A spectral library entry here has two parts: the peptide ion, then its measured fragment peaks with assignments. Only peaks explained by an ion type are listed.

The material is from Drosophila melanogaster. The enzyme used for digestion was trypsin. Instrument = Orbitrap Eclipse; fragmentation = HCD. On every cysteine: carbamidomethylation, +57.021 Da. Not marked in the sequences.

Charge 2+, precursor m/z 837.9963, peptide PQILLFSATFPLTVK
147.113=14 <y1+>
173.129=9 <internal-TV-CO>
183.113=9 <internal-TV-H2O>
183.149=10 <internal-PL-CO>
198.123=13 <a2+>
199.180=8 <internal-IL-CO>
201.123=11 <internal-TV>
211.144=13 <internal-PL>
215.139=36 <internal-LT>
226.118=100 <b2+>
227.175=13 <internal-IL>
242.149=13 <internal-QI>
339.202=70 <b3+>
347.228=8 <y3+>
424.291=12 <a4+>
452.286=39 <b4+>
537.375=9 <a5+>
557.365=65 <y5+>
565.371=10 <b5+>
704.433=8 <y6+>
805.483=8 <y7+>
876.513=13 <y8+>
963.555=39 <y9+>
1110.617=58 <y10+>
1223.701=39 <y11+>
1336.785=31 <y12+>
1449.865=21 <y13+>
Estimated confidence: secure, 99%

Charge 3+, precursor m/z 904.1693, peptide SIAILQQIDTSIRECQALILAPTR
157.133=12 <internal-IA-CO>
173.128=33 <a2+>
175.119=4 <y1+>
185.128=12 <internal-IA>
199.181=4 <internal-IL-CO>
201.123=43 <b2+>
227.175=5 <internal-IL>
242.149=10 <internal-LQ>
254.150=6 <b3-H2O+>
272.161=77 <b3+>
355.234=4 <internal-ILQ>
356.194=6 <y3-NH3+>
357.249=15 <a4+>
367.234=7 <b4-H2O+>
370.209=5 <internal-LQQ>
373.219=6 <y3+>
385.244=31 <b4+>
444.256=7 <y4+>
480.318=7 <b5-H2O+>
498.330=5 <b5+>
557.340=16 <y5+>
626.385=4 <b6+>
670.422=10 <y6+>
714.392=7 <y12++>
754.445=3 <b7+>
770.935=5 <y13++>
783.508=6 <y7+>
814.445=9 <y14++>
854.544=6 <y8+>
864.973=33 <y15++>
922.486=36 <y16++>
979.028=39 <y17++>
1034.058=5 <y18-H2O++>
1034.547=13 <y18-NH3++>
1043.058=46 <y18++>
1098.078=11 <y19-H2O++>
1098.577=35 <y19-NH3++>
1107.086=75 <y19++>
1142.625=4 <y10+>
1163.629=100 <y20++>
1220.168=12 <y21++>
1255.688=22 <y22++>
Estimated confidence: secure, 99%